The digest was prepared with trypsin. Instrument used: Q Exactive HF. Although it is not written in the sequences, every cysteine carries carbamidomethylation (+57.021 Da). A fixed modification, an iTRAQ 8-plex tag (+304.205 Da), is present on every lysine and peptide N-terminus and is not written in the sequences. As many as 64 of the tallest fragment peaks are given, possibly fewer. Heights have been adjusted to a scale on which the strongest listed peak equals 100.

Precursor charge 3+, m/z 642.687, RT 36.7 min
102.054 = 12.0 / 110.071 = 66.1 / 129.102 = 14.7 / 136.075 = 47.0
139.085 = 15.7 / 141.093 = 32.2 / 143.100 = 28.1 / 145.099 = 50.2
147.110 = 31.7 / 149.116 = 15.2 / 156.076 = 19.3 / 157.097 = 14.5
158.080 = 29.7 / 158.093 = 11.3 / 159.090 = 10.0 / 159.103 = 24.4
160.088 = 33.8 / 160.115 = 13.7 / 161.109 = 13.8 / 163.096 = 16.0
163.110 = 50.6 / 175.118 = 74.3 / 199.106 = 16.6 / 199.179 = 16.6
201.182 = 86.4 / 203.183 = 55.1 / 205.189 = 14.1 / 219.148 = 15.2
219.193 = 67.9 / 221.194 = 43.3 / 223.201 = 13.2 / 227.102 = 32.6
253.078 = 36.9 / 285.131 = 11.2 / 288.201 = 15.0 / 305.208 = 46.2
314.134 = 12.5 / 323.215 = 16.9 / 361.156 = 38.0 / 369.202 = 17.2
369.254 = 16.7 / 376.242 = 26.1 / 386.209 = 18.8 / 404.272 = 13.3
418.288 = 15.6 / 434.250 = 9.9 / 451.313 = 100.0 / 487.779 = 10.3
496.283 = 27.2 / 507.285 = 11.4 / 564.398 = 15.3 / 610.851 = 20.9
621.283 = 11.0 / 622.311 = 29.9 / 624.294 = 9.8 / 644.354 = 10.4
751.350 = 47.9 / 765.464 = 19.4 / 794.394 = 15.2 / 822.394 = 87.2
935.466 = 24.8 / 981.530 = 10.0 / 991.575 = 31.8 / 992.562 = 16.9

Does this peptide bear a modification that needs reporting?
Nope.

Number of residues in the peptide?
It has 12 residues.

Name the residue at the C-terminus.
Lysine, K.

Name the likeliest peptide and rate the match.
{"AMDEAIPESNLK": "very high"}

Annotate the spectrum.
imm. E	102.05
cleaved tag	305.21
b1	376.24
y1	451.31
y6-NH3++	487.78
y6++	496.28
b2	507.29
y2	564.40
b3	622.31
y9-NH3++	644.35
b4	751.35
y4	765.46
a5	794.39
b5	822.39
b6	935.47
y6	991.58